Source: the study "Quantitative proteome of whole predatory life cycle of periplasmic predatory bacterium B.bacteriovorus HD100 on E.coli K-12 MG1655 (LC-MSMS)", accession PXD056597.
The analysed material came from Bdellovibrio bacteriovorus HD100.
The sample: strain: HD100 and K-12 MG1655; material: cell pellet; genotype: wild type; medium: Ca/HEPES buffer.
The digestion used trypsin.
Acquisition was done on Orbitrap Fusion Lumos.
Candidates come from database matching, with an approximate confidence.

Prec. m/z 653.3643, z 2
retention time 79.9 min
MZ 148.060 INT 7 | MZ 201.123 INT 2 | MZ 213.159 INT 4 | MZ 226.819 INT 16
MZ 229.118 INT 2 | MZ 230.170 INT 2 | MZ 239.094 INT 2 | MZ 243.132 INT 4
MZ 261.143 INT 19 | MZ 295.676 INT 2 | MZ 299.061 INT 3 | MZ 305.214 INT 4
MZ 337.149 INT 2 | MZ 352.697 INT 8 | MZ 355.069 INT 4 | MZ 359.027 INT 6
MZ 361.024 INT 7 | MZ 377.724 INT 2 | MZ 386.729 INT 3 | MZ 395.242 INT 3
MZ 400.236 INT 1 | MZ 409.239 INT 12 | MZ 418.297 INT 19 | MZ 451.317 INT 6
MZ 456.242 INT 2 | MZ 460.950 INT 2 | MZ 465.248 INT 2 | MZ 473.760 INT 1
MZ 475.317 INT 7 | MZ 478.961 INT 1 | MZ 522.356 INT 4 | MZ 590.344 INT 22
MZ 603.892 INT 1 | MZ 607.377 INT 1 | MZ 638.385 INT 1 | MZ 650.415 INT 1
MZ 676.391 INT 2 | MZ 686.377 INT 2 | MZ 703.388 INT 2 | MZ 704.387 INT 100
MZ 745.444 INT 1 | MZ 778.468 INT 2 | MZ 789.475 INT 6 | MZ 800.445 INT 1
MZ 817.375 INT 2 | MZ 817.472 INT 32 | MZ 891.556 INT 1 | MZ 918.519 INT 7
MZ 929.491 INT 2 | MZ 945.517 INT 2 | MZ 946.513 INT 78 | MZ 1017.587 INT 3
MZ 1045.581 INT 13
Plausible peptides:
- (+304.21)-LGDNLEVLE | very high
Modified residues: a TMTpro tag on the N-terminus
Precursor mass error: -0.6 ppm
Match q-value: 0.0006
Organism: Bdellovibrio bacteriovorus
Residues the ladder does not order: none
Peaks accounted for: 148.060 = y1, 201.123 = internal EV-CO, 213.159 = internal VL, 229.118 = internal EV, 243.132 = y2-H2O, 261.143 = y2, 305.214 = whole tag, 418.297 = b1, 456.242 = internal NLEV, 475.317 = b2, 590.344 = b3, 676.391 = a4, 686.377 = b4-H2O, 704.387 = b4, 789.475 = a5, 800.445 = b5-NH3, 817.472 = b5, 918.519 = a6, 929.491 = b6-NH3, 946.513 = b6, 1017.587 = a7, 1045.581 = b7